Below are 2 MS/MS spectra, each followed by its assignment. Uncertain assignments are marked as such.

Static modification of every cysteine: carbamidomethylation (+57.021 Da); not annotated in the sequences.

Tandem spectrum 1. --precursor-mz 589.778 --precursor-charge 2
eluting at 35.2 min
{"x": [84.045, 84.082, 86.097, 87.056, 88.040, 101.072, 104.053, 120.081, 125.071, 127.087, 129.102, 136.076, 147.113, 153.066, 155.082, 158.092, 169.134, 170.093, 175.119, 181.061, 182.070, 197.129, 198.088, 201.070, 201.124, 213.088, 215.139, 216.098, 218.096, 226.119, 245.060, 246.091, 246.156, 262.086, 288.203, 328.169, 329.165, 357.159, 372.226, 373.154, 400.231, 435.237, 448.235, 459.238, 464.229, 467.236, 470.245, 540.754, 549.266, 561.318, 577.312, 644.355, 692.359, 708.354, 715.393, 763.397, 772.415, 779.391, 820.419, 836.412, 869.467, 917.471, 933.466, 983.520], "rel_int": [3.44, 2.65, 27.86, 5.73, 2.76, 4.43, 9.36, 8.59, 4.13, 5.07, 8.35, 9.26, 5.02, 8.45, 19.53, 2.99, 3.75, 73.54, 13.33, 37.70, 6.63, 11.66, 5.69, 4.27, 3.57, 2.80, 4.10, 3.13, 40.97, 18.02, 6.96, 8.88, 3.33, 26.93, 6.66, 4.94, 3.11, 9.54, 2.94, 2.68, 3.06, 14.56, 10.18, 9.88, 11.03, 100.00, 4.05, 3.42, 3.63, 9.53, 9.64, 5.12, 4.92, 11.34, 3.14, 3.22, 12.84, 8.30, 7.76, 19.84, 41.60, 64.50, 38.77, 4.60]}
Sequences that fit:
1) NMPGAM[Oxidation]IAMAR: leaning, 65%
2) NMPGAMIAM[Oxidation]AR: doubtful, 25%
Protein: Dihydroxy-acid dehydratase (ilvD, P74689); Neutral mass: 1177.541 Da
Assigned peaks, taking the likeliest candidate: 86.097 = Imm-L/I | 87.056 = a1 | 104.053 = Imm-M | 158.092 = y1-NH3 | 175.119 = y1 | 218.096 = a2 | 226.119 = internal PGA | 246.091 = b2 | 246.156 = y2 | 357.159 = internal MPGA | 373.154 = internal PGAM[Oxidation] | 435.237 = y9-CH4SO++ | 448.235 = y4 | 467.236 = y9++ | 561.318 = y5 | 644.355 = y6-CH4SO | 708.354 = y6 | 715.393 = y7-CH4SO | 772.415 = y8-CH4SO | 779.391 = y7 | 836.412 = y8 | 869.467 = y9-CH4SO | 933.466 = y9

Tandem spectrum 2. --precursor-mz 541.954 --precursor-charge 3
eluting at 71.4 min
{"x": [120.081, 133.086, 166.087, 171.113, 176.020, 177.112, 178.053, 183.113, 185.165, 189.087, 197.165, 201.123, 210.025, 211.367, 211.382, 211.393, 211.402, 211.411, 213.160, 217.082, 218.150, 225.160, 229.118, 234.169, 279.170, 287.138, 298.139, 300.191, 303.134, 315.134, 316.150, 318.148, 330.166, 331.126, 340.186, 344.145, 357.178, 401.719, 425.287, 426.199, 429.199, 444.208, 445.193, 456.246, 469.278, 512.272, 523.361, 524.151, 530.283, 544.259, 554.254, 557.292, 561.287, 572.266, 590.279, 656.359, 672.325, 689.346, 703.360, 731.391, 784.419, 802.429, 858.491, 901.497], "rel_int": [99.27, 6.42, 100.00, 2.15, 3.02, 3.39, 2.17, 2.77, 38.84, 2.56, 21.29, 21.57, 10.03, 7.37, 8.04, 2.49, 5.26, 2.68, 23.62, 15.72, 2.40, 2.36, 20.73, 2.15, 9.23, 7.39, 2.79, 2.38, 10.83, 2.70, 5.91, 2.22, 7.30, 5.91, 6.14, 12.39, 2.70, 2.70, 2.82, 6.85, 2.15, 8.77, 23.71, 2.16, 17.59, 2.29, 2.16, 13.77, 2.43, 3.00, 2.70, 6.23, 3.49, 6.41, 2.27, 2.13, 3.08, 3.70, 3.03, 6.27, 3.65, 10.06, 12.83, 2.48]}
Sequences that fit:
1) LVSSSSLGAVTDIDLF: confident, 99%
Modifications: none; Intensity explained: 66%; Bonds covered: 8 of 15; Protein: Dihydroxy-acid dehydratase (ilvD, P74689); Neutral mass: 1622.840 Da
Assigned peaks: 120.081 = Imm-F | 166.087 = y1 | 171.113 = internal LG | 183.113 = internal SL-H2O | 185.165 = a2 | 189.087 = internal TD-CO | 201.123 = internal SL | 213.160 = b2 | 217.082 = internal TD | 229.118 = internal DI | 279.170 = y2 | 298.139 = internal VTD-H2O | 300.191 = b3 | 316.150 = internal VTD | 330.166 = internal TDI | 344.145 = internal DID | 445.193 = internal TDID | 456.246 = b5-H2O | 561.287 = b6 | 656.359 = b7-H2O | 731.391 = b8 | 784.419 = b9-H2O | 802.429 = b9 | 901.497 = b10

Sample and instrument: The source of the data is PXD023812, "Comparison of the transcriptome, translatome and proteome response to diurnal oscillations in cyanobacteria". Sample: Synechocystis sp. PCC 6803 substr. GT-I. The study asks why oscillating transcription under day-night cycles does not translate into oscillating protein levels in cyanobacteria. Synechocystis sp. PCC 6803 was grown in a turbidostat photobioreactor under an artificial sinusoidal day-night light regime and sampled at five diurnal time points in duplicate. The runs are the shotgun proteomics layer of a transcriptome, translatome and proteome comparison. The peptides result from digestion with trypsin. Instrument and fragmentation method: Q Exactive HF, HCD.